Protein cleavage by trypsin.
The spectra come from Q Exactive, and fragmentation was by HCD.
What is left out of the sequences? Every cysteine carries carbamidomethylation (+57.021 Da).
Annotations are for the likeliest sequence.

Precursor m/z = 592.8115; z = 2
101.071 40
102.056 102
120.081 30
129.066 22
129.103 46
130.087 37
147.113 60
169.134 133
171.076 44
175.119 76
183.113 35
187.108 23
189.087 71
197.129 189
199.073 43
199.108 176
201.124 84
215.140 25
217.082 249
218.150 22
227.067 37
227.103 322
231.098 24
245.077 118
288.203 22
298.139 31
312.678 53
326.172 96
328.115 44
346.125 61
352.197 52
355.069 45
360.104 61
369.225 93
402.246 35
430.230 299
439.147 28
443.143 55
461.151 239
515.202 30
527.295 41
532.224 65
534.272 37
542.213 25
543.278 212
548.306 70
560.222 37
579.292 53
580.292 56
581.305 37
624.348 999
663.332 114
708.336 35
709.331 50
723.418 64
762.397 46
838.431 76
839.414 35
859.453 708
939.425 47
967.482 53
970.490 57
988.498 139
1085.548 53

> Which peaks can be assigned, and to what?
147.113: y1 +K; 218.150: y2 +A; 548.306: y5 +TQT; 663.332: y6 +D; 762.397: y7 +V; 859.453: y8 +P; 430.230: y8(2+); 988.498: y9 +E; 1085.548: y10 +P; 543.278: y10(2+); 197.129: b2 +VP; 326.172: b3 +E; 967.482: b9; 129.103: y1-18; 130.087: y1-17; 201.124: y2-17; 970.490: y9-18; 534.272: y10-18(2+); 169.134: a2; 101.071: imm(Q); 102.056: imm(E)

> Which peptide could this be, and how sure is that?
VPEPVDTQTAK
ID confidence: confident, 99%
Probably co-isolated: TDEDVPSAPPR, 2+, precursor 592.28. Ions: 175.119: y1; 217.082: b2; 346.125: b3; 369.225: y3; 461.151: b4; 527.295: y5; 560.222: b5; 624.348: y6; 723.418: y7